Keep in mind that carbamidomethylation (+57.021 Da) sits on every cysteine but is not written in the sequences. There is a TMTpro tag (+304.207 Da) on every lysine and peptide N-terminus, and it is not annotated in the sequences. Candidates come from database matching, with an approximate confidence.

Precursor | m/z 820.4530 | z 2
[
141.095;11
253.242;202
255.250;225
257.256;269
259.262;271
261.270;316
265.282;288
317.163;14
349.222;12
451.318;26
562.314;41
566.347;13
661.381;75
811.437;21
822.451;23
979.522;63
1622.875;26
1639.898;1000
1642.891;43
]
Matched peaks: 451.318 [y1+], 566.347 [y2+], 811.437 [y4+], 979.522 [y6+], 562.314 [b3+], 661.381 [b4+], 1639.898 [precursor+]
Putative peptide: AADVPANMDK
Conf.: 90%
Chemical formula: C58[13C]14H120N14[15N]4O22S
Precursor error: +1.1 ppm
Explained intensity: 42%
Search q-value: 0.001
Observed mass: 1638.891 Da
Peptide ends: one end was not made by the enzyme
Order not shown by the fragments: A1-D3, P5-A6, N7-M8

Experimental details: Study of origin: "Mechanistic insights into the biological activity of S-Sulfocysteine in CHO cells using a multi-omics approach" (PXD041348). The sample originates from Cricetulus griseus. Sample details: run type: fraction series; strain: CHO-K1 GS; material: cells; extract: tryptic peptides, high pH reversed-phase fraction; fraction: fraction 2. The proteins were cleaved with trypsin. The instrument used was timsTOF Pro.